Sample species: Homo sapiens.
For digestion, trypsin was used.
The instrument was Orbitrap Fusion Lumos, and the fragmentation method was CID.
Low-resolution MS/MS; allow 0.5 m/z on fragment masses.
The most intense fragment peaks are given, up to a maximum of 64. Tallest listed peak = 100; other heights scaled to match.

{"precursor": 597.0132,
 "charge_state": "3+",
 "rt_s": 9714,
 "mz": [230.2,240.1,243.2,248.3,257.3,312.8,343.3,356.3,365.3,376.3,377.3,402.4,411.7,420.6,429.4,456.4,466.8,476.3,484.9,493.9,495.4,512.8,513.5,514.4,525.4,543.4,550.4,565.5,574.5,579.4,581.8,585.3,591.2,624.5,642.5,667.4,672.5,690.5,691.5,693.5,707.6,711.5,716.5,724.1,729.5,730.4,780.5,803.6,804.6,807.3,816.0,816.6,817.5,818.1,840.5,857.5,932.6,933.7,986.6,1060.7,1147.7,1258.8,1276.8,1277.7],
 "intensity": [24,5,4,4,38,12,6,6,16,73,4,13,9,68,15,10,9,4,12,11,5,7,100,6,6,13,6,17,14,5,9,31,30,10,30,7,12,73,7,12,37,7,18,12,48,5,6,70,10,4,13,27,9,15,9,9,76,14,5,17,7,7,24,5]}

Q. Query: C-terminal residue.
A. Residue: lysine (K).

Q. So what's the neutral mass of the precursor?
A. First m/z − 1.00728, then × 3: 1788.018 Da.

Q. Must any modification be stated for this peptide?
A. Reportable modification: yes; a TMT 6/10/11-plex tag on the N-terminus and a TMT 6/10/11-plex tag on K11.

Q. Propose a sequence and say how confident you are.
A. (+229.16)-LLSFLEQSEHK(+229.16)
How sure: 99%

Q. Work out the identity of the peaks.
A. 257.3 is y2++ | 343.3 is b1 | 365.3 is y4++ | 376.3 is y1 | 377.3 is y1 M+1 | 402.4 is b5++ | 429.4 is y5++ | 456.4 is b2 | 466.8 is b6++ | 484.9 is y6-H2O++ | 493.9 is y6++ | 495.4 is y2-H2O | 513.5 is y2 | 514.4 is y2 M+1 | 525.4 is b3-H2O | 543.4 is b3 | 550.4 is y7++ | 565.5 is b8-H2O++ | 574.5 is b8++ | 591.2 is parent-H2O+++ | 642.5 is y3 | 667.4 is y9++ | 672.5 is b4-H2O | 690.5 is b4 | 691.5 is b4 M+1 | 707.6 is b10++ | 711.5 is y4-H2O | 724.1 is y10++ | 729.5 is y4 | 730.4 is y4 M+1 | 803.6 is b5 | 804.6 is b5 M+1 | 840.5 is y5-NH3 | 857.5 is y5 | 932.6 is b6 | 933.7 is b6 M+1 | 986.6 is y6 | 1060.7 is b7 | 1147.7 is b8 | 1258.8 is b9-H2O | 1276.8 is b9 | 1277.7 is b9 M+1

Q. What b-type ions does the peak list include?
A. b1, b2, b3, b4, b5, b6, b7, b8, b9 and b10.

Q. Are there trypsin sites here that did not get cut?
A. Zero missed sites.